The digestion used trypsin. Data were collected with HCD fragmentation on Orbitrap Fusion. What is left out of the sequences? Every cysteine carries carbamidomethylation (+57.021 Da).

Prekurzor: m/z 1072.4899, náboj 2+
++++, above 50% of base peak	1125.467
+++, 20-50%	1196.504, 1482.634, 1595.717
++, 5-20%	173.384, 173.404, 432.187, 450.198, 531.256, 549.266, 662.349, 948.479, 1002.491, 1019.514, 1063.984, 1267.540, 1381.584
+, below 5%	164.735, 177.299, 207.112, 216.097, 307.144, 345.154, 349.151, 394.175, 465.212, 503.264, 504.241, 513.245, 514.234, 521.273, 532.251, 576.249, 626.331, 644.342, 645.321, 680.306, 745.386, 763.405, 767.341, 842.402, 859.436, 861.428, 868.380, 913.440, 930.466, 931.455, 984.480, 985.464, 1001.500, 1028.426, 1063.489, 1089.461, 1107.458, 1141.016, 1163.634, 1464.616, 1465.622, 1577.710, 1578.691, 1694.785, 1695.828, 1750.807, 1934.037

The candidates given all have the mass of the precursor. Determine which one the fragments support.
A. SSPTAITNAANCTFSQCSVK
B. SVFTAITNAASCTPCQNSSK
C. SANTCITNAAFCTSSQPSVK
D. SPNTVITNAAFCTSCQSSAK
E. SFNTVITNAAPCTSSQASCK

E = SFNTVITNAAPCTSSQASCK.

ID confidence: 0.99
Peak labels:
307.144 y2
394.175 y3
465.212 y4
680.306 y6
767.341 y7
868.380 y8
1125.467 y10
1196.504 y11
1267.540 y12
1381.584 y13
1482.634 y14
1595.717 y15
1694.785 y16
349.151 b3
450.198 b4
549.266 b5
662.349 b6
763.405 b7
948.479 b9
1019.514 b10
1750.807 b17
576.249 y5-NH3
1107.458 y10-H2O
1464.616 y14-H2O
1577.710 y15-H2O
1578.691 y15-NH3
432.187 b4-H2O
531.256 b5-H2O
644.342 b6-H2O
645.321 b6-NH3
745.386 b7-H2O
859.436 b8-H2O
930.466 b9-H2O
931.455 b9-NH3
1001.500 b10-H2O
1002.491 b10-NH3
207.112 a2
521.273 a5
1063.489 parent-H2O++
1063.984 parent-NH3++
216.097 int NT